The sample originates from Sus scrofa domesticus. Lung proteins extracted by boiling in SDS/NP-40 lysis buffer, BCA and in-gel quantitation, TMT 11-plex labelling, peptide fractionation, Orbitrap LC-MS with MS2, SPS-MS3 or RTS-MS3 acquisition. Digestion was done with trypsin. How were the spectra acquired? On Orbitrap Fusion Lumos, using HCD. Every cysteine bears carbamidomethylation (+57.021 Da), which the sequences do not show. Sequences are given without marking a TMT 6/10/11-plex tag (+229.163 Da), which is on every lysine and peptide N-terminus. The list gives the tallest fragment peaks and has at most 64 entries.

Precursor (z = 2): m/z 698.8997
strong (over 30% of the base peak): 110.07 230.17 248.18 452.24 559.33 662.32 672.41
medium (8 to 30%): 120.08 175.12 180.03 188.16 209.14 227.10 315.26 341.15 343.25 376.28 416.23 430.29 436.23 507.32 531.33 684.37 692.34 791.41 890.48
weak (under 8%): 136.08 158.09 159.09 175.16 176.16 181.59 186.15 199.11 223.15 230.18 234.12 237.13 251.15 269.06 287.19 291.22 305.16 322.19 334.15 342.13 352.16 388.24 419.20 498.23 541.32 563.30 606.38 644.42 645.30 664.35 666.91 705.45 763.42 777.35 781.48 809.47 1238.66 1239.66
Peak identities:
120.08  F immonium
230.17  cleaved tag
287.19  b1
376.28  y1
388.24  a2
416.23  b2
507.32  y2
563.30  b3
606.38  y3
664.35  a4
692.34  b4
705.45  y4
763.42  a5
791.41  b5
890.48  b6
Best candidate: GEFEVVMK
Confidence in the match: fairly high
Modifications: only the fixed ones
Calculated mass: 1395.7838 Da
Measured neutral mass: 1395.785 Da
Order not shown by the fragments: none